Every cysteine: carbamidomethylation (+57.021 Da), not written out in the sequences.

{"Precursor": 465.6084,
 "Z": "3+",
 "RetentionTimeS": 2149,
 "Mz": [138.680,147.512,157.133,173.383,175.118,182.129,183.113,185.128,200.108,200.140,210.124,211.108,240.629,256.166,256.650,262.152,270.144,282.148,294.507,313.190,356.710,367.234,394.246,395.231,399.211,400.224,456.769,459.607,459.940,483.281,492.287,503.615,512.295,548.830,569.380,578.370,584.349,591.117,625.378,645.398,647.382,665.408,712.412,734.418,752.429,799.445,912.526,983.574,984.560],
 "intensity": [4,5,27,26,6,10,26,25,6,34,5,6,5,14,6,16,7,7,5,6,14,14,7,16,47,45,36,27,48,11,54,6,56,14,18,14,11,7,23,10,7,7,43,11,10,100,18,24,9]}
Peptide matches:
- QVALALSSLIHSR (0.99)
PTMs: none
Elemental formula: C61H107N19O18
Theoretical neutral mass: 1393.8041 Da
Protein: VWFA domain-containing protein (FEAC_18880, A0A0D8FTX2)
Species: Ferrimicrobium acidiphilum
Precursor neutral mass: 1393.803 Da
Order not fixed by the main ion series: Q1-V2
Identified fragments:
175.118,y_1
262.152,y_2
399.211,y_3
200.108,y_3++
512.295,y_4
256.650,y_4++
625.378,y_5
313.190,y_5++
712.412,y_6
356.710,y_6++
799.445,y_7
400.224,y_7++
912.526,y_8
456.769,y_8++
983.574,y_9
492.287,y_9++
548.830,y_10++
584.349,y_11++
483.281,y_9-H2O++
210.124,b_2-H2O
211.108,b_2-NH3
282.148,b_3-NH3
394.246,b_4-H2O
395.231,b_4-NH3
578.370,b_6-H2O
665.408,b_7-H2O
752.429,b_8-H2O
200.140,a_2
459.607,precursor-H2O+++
459.940,precursor-NH3+++
157.133,internal AL-CO
185.128,internal AL
256.166,internal ALA

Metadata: Organism: Ferrimicrobium acidiphilum DSM 19497. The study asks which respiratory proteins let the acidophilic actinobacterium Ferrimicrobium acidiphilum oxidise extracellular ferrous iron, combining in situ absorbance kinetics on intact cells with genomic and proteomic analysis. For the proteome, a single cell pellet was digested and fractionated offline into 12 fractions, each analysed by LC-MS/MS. Sample details: strain: DSM 19497; material: cells. Cleaved with trypsin. Spectra were recorded on Orbitrap Fusion using HCD fragmentation.